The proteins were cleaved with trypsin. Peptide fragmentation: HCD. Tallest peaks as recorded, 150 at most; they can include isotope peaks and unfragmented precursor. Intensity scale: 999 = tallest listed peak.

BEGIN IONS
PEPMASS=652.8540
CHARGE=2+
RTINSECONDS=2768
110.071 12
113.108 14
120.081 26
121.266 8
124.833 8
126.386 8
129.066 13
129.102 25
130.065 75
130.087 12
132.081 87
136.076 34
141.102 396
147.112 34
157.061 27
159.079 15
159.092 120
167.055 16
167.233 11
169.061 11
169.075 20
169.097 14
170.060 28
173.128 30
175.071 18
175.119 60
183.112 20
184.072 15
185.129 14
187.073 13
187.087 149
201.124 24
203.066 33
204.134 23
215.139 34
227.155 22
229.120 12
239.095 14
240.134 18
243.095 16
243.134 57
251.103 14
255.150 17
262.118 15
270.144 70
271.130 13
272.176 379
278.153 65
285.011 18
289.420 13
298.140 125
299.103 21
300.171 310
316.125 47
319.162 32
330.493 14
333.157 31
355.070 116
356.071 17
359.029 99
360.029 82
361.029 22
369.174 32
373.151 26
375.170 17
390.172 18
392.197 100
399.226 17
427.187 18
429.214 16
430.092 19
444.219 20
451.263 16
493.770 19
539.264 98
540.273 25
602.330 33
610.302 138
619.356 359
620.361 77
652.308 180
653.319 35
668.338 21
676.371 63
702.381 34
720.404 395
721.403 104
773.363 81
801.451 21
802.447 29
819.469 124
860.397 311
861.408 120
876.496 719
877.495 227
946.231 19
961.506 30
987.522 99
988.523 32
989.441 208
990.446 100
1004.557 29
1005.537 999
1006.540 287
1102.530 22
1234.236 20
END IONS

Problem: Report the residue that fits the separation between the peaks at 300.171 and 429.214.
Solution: Taking the difference yields 129.043, in agreement with glutamine (Q) with deamidation, residue mass 129.043.

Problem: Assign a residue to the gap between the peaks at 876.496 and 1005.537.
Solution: Gap: 129.041 | Match: glutamine (Q) with deamidation | Residue mass: 129.043

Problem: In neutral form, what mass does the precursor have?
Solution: In daltons, 1303.693, from (m/z − 1.00728) × 2.

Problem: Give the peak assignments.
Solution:
175.119	y1
451.263	y3
619.356	y5
720.404	y6
819.469	y7
876.496	y8
1005.537	y9
300.171	b2
429.214	b3
602.330	y5-NH3
802.447	y7-NH3
987.522	y9-H2O
668.338	b6-H2O
272.176	a2
141.102	internal PA-CO
169.097	internal PA
173.128	internal VT-CO
183.112	internal VT-H2O
185.129	internal AI
187.073	internal Q(deam)G
201.124	internal VT
270.144	internal TPA
373.151	internal WQ(deam)G
136.076	Imm-Y
159.092	Imm-W
620.361	y5 iso1
721.403	y6 iso1
877.495	y8 iso1
988.523	y9-H2O iso1
1006.540	y9 iso1

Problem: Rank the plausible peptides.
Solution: LWQ(deam)GVTPAIYR
Confidence in the match: 99%

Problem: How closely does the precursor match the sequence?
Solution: That is an error of +0.7 ppm, since the calculated m/z is 652.8535.

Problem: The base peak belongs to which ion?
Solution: m/z: 1005.537 | Ion: y9 | Description: the last 9 residues (QGVTPAIYR), charge 1+

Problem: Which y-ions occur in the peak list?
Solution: y1, y3, y5, y6, y7, y8 and y9.

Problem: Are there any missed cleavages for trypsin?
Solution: No site was missed.